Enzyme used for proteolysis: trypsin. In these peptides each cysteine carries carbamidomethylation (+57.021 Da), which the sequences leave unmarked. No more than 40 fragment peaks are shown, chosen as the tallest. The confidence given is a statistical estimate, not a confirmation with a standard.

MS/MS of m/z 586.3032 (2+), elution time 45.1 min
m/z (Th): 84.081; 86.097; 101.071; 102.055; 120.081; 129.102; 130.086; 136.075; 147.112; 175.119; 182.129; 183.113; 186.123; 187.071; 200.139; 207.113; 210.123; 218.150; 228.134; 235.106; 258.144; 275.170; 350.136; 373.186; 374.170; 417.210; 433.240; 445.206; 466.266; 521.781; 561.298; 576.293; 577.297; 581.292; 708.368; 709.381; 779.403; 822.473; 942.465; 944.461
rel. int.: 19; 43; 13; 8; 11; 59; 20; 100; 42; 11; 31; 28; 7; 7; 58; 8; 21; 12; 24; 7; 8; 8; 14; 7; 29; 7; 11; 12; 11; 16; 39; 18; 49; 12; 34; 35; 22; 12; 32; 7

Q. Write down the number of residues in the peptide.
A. Number of residues: 10.

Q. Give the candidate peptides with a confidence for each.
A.
- EGYIKDFTAK: 99%

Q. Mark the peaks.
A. 84.081 [imm. K-NH3], 86.097 [imm. L/I], 102.055 [a1], 120.081 [imm. F], 129.102 [y1-H2O], 130.086 [y1-NH3], 136.075 [imm. Y], 147.112 [y1], 187.071 [b2], 200.139 [y2-H2O], 218.150 [y2], 350.136 [b3], 445.206 [b4-H2O], 466.266 [y4], 521.781 [y9 2+], 577.297 [precursor-H2O 2+], 581.292 [y5], 709.381 [y6], 822.473 [y7]